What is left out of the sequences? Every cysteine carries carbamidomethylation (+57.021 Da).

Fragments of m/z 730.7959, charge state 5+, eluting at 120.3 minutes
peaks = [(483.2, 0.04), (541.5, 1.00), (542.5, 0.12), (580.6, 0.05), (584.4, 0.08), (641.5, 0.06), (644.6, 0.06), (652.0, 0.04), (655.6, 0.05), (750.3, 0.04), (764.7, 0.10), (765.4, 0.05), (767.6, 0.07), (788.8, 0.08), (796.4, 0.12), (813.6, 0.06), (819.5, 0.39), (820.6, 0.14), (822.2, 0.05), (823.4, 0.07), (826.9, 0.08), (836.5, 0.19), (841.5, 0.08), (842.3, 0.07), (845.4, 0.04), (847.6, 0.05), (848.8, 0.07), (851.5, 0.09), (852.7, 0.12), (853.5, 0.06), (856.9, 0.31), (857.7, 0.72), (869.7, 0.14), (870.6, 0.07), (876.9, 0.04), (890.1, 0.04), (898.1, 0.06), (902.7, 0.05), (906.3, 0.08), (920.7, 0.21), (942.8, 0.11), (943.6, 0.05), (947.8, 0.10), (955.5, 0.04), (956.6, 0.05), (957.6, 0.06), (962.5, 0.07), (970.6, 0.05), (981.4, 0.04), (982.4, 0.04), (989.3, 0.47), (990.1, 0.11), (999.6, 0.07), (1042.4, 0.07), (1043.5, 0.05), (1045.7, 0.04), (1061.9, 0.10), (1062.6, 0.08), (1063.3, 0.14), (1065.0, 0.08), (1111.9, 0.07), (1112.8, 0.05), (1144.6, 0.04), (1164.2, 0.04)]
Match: NKSENLPYVVHFVPSVTYEHIDLRLDNPILK
ID confidence: very high, 99%
Modified residues: none
Monoisotopic mass: 3648.9304 Da
Explained intensity: 37%
Bonds covered: 8 of 30
Measured neutral mass: 3648.943 Da
Order taken from the database: N1-L6, P7-V9, H11-V13, P14-S15, T17-D22, L23-D26, N27-K31
Assigned peaks:
mz,ion
541.5,y9 2+
584.4,y5
764.7,b13 2+
765.4,b7-H2O
836.5,y21 3+
856.9,b15 2+
920.7,y15 2+
947.8,b17-H2O 2+
989.3,y25 3+
1045.7,b9
1061.9,y18 2+
1144.6,b10

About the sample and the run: Recorded for this sample: organism: Bdellovibrio bacteriovorus; material: cells; extract: sucrose gradient top fraction (soluble cytosolic proteins); method: LTQ Orbitrap Velos, CID, 120 min stepped gradient. Proteins were subjected to digestion with trypsin. The peptide ions were fragmented by CID. Fragments were measured at unit resolution, so match them within 0.5 m/z.